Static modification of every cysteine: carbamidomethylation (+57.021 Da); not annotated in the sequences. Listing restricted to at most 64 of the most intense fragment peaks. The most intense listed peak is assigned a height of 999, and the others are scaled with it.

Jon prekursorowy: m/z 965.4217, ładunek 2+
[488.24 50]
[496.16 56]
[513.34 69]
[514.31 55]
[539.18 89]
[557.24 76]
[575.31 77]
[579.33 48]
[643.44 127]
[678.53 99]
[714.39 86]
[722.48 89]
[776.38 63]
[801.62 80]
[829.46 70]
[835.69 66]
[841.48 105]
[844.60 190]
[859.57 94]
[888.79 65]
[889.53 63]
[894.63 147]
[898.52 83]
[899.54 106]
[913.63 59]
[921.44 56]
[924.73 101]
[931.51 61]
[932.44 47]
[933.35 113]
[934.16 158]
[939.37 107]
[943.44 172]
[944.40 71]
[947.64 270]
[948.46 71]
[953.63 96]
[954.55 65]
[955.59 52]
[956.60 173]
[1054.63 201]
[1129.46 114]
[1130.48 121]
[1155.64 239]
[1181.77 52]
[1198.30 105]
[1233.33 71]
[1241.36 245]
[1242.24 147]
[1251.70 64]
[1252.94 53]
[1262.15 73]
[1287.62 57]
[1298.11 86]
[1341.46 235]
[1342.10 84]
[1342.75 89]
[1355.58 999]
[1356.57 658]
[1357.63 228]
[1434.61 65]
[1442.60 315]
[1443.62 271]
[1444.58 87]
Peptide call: LESSASPEWNDAFMM[Oxidation]AK (low) / LESSASPEWNDAFM[Oxidation]MAK (low)
Same sequence; the site is what is uncertain.
Measured neutral mass: 1928.829 Da
Peak annotations under the best match: 1355.58 [y11]; 1356.57 [y11 iso1]; 1442.60 [y12]; 1443.62 [y12 iso1]; 844.60 [y15(2+)]; 956.60 [precursor-H2O(2+)]; 943.44 [y8]; 643.44 [y5]; 1129.46 [y9]; 678.53 [y11(2+)]; 714.39 [y6]; 575.31 [b6]; 557.24 [b6-H2O]; 944.40 [y8 iso1]; 829.46 [y7]; 1434.61 [b13]; 1287.62 [b12]; 496.16 [y4]; 488.24 [b5]

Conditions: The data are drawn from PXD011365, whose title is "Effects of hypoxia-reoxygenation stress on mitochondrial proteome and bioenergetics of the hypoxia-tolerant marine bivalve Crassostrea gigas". Species: Magallana gigas. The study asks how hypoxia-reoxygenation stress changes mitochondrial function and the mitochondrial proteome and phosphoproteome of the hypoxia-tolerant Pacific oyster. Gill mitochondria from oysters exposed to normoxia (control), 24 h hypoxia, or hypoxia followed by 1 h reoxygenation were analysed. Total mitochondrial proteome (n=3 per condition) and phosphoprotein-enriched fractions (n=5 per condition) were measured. The sample: material: gill mitochondria; extract: phosphoprotein-enriched mitochondrial proteins. The enzyme used for digestion was trypsin. MS/MS fragmentation: CID. The fragment scans are low resolution (about ±0.5 m/z).